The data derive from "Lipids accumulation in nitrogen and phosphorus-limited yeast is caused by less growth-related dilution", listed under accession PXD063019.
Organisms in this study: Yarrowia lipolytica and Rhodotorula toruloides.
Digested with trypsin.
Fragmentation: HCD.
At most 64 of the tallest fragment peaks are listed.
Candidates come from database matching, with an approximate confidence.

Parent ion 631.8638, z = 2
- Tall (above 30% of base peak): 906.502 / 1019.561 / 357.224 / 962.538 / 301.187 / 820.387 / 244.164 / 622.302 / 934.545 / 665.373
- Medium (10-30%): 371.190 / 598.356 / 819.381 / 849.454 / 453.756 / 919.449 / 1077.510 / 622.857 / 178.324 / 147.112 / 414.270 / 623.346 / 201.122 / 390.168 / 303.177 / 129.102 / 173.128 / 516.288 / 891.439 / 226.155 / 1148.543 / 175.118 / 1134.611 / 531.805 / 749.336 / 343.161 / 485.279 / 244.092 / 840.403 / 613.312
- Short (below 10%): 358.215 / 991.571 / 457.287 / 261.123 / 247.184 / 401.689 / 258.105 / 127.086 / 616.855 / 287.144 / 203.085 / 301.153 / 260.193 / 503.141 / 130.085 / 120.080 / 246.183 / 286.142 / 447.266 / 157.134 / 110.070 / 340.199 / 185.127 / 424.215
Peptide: SLRPPNPSLGPK
Probability: 0.99
PTMs: none
Molecular formula: C56H95N17O16
Calculated monoisotopic mass: 1261.7143 Da
Explained intensity: 57%
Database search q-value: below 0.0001
Termini: one end was not made by the enzyme
Order taken from the database: S1-L2, P4-N6, P7-S8
What each peak is: 129.102 [y1-H2O], 130.085 [y1-NH3], 147.112 [y1], 173.128 [a2], 201.122 [b2], 226.155 [y2-H2O], 244.164 [y2], 301.187 [y3], 340.199 [b3-NH3], 357.224 [b3], 414.270 [y4], 453.756 [y9(2+)], 531.805 [y10(2+)], 598.356 [y6], 622.857 [precursor-H2O(2+)], 623.346 [precursor-NH3(2+)], 665.373 [b6], 849.454 [b8], 906.502 [y9], 934.545 [a9], 962.538 [b9], 991.571 [a10], 1019.561 [b10]